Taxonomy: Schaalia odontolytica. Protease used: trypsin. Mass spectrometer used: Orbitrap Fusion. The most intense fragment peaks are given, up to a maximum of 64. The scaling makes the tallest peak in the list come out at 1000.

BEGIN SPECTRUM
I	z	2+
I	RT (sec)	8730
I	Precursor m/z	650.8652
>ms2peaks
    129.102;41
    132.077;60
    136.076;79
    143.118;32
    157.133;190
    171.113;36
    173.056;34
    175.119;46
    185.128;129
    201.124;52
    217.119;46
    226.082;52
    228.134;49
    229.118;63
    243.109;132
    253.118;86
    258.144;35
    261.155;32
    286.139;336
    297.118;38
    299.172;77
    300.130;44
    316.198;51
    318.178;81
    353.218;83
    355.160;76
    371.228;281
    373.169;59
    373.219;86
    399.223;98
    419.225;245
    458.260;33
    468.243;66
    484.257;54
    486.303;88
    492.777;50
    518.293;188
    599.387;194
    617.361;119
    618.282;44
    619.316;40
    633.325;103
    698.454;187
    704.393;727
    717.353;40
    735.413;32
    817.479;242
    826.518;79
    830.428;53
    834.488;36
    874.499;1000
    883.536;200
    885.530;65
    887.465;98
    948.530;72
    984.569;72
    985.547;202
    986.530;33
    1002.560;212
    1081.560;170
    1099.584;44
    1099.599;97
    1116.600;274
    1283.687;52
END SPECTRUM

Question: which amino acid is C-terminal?
K, lysine.

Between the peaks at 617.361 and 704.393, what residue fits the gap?
The gap comes to 87.032. The residue that fits is serine (S), residue mass 87.032.

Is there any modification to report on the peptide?
Nope.

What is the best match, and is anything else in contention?
ALNQGISVVTGNK - confident, 99%

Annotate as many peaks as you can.
y1-H2O 129.102
int(GI-CO) 143.118
a2 157.133
int(GI) 171.113
b2 185.128
int(IS) 201.124
int(LN) 228.134
int(NQ) 243.109
int(GIS) 258.144
y2 261.155
b3 299.172
int(NQG) 300.130
y3 318.178
y4 419.225
y10-H2O(2+) 492.777
y5 518.293
y6 617.361
y7 704.393
y8 817.479
y9 874.499
y10 1002.560
y11 1116.600

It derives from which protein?
Homoserine dehydrogenase (FOC40_07390, A0A857A7W9), residues 95 to 107; the same sequence is also encoded elsewhere (other genes: 2).

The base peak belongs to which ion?
mz=874.499; ion=y9; description=the last 9 residues (GISVVTGNK), charge 1+

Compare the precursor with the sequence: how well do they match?
Computed m/z 650.8646, giving +0.9 ppm error.

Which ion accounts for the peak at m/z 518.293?
m/z 518.293 represents y5, namely the last 5 residues (VTGNK), charge 1+.